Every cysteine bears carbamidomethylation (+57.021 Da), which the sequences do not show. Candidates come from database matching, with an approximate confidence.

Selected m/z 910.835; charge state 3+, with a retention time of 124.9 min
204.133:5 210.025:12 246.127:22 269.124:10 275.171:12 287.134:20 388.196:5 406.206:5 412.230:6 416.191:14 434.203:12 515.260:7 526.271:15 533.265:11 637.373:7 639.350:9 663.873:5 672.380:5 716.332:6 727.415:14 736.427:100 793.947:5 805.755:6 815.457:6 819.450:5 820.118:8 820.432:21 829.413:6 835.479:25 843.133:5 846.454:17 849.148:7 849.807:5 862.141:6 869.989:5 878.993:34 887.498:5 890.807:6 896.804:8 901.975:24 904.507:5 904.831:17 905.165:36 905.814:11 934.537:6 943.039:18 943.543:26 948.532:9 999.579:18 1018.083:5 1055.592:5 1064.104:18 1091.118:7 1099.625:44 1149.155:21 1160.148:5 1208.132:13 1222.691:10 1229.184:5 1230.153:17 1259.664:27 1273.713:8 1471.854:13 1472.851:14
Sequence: ANTFVAELKGLDPARVNVPVIGGHAGK
Conf.: very likely
Calculated mass: 2729.4977 Da | Explained intensity: 71% | Bond coverage: 17 of 26 | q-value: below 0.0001 | Observed mass: 2729.483 Da
Peak annotations: 204.13 y(2), 269.12 b(3)-H2O, 275.17 y(3), 287.13 b(3), 406.21 a(4), 412.23 y(4), 416.19 b(4)-H2O, 434.20 b(4), 515.26 b(5)-H2O, 526.27 y(6), 533.27 b(5), 637.37 PARVNV internal, 639.35 y(7), 716.33 b(7)-NH3, 736.43 y(15)^2, 793.95 y(16)^2, 829.41 b(8)-NH3, 835.48 y(9), 849.15 y(25)^3, 869.99 y(18)-H2O^2, 878.99 y(18)^2, 904.83 precursor-H2O^3, 905.17 precursor-NH3^3, 934.54 y(10), 943.04 y(19)^2, 943.54 y(19)^2 13C, 948.53 b(18)^2, 999.58 y(20)^2, 1055.59 y(21)-NH3^2, 1064.10 y(21)^2, 1091.12 y(22)-NH3^2, 1099.63 y(22)^2, 1149.16 y(23)^2, 1160.15 b(23)^2, 1222.69 y(24)^2, 1259.66 b(12), 1471.85 y(15), 1472.85 y(15) 13C

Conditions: The study's record names Homo sapiens and Mus musculus. The enzyme used for digestion was trypsin. Instrument for these spectra: Q Exactive.